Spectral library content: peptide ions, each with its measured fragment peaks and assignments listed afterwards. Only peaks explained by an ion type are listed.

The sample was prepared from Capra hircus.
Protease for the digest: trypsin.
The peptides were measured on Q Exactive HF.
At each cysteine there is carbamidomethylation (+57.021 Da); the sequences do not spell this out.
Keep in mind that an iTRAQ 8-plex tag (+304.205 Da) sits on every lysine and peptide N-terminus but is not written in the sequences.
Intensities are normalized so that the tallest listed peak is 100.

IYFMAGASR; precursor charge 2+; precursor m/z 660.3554
104.0531 35 imm M
112.0870 16 imm R-NH3
136.0757 38 imm Y
158.0924 38 y(1)-NH3
175.1189 89 y(1)
216.0976 12 int. GAS
245.1232 13 y(2)-NH3
305.2107 47 tag ion
390.2130 19 y(4)
390.2993 18 a(1)
418.2944 59 b(1)
442.1813 14 int. YFM
444.2181 17 y(5)-NH3
461.2481 31 y(5)
581.3558 19 b(2)
592.2865 28 y(6)
728.4297 26 b(3)
739.3585 45 y(7)
859.4728 17 b(4)
902.4175 100 y(8)
Probability correct: 99%

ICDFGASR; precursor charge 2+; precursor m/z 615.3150
112.0871 13 imm R-NH3
133.0431 15 imm C(cam)
158.0925 20 y(1)-NH3
175.1191 52 y(1)
205.0979 6 int. FG
245.1245 17 y(2)-NH3
262.1528 5 y(2)
276.0645 13 int. CD
276.1354 4 int. FGA
316.1635 5 y(3)-NH3
320.1245 6 int. DFG
333.1876 6 y(3)
373.1843 6 y(4)-NH3
390.2108 20 y(4)
390.2978 7 a(1)
418.2928 28 b(1)
423.1348 4 int. CDF
480.1552 6 int. CDFG
519.2672 6 y(5)-H2O
520.2513 8 y(5)-NH3
537.2783 100 y(5)
578.3256 4 b(2)
652.3057 25 y(6)
693.3494 29 b(3)
795.3106 4 y(7)-NH3
812.3324 41 y(7)
897.4365 10 b(5)
Probability correct: 99%